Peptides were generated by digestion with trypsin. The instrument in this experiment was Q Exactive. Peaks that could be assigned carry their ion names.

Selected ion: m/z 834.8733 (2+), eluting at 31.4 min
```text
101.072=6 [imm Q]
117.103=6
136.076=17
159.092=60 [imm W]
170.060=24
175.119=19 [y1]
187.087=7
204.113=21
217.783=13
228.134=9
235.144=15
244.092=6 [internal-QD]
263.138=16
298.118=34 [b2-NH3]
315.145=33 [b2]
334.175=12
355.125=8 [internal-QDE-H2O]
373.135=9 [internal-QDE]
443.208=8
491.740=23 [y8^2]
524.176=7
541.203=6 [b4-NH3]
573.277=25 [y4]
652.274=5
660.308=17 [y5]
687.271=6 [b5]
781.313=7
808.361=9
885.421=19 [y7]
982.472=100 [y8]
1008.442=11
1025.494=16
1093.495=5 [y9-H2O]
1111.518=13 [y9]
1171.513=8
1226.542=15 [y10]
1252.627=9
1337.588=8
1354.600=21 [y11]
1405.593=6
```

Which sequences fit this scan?
WQQDEPPQSPWDR - confident

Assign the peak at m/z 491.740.
Identity of m/z 491.740: y8^2 - the last 8 residues (PPQSPWDR), charge 2+.

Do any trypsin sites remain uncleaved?
Missed cleavages: none.